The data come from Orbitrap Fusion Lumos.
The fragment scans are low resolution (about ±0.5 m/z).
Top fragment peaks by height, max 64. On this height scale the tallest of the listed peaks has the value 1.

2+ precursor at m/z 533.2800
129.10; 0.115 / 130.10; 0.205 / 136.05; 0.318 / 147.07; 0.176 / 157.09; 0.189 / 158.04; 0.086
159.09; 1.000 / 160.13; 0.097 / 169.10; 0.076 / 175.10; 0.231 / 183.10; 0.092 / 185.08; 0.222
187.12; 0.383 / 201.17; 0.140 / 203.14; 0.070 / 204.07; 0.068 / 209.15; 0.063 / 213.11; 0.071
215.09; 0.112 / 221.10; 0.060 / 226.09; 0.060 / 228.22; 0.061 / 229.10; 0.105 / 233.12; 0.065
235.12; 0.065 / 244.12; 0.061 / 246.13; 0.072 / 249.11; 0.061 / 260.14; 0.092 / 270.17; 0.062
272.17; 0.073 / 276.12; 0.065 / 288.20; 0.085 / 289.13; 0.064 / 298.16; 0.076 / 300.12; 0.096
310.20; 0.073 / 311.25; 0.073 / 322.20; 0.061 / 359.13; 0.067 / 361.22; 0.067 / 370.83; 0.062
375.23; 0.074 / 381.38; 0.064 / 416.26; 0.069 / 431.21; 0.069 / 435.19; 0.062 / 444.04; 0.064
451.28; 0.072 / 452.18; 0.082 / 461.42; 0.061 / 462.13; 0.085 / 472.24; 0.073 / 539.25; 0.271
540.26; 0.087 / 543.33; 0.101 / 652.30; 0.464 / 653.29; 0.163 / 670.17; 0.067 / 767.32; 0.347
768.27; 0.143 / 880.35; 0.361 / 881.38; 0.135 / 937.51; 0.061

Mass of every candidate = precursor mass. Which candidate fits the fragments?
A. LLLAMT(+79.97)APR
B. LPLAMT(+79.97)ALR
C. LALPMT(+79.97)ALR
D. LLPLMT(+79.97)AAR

Answer: C (LALPMT(+79.97)ALR). Matched b and y ions by option: 2 for A, 5 for B, 9 for C and 3 for D.

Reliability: 0.99
Ions assigned: a2 or y1-H2O 157.09 | y1 175.10 | b2 185.08 | y2 288.20 | b3 298.16 | y3 359.13 | y4 540.26 | y6 768.27 | y7 881.38